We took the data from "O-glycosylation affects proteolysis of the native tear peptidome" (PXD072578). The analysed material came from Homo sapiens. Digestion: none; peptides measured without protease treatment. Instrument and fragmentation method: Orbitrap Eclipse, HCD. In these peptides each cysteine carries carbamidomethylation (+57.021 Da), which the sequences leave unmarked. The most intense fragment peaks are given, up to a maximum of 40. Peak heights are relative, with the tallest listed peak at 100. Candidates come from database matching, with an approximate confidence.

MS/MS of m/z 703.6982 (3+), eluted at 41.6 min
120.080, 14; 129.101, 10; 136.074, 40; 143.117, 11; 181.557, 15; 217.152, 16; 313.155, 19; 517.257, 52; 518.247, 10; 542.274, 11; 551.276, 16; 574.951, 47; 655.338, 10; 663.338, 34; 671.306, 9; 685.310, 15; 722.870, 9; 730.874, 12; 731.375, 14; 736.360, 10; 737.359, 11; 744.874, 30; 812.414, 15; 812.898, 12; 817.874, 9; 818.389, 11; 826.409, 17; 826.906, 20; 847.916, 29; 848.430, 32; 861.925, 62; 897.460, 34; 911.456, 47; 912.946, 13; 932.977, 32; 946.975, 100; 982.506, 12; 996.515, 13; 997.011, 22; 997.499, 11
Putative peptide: VYGTERQPRTHYYAVAVV
Confidence in the match: 90%
Could also be: none
Formula: C96H145N27O27
Calculated mass: 2108.0803 Da
Explained intensity: 45%
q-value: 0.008
Protein match: Lactotransferrin (LTF, P02788)
Species: Homo sapiens
Residues whose order the peaks leave open: V1-H11
Assignments:
- 136.074: imm Y
- 217.152: y2
- 663.338: b11++
- 736.360: b12-NH3++
- 744.874: b12++
- 826.409: b13++
- 826.906: b13++ isotope
- 861.925: b14++
- 911.456: b15++
- 946.975: b16++
- 996.515: b17++
- 997.011: y17-NH3++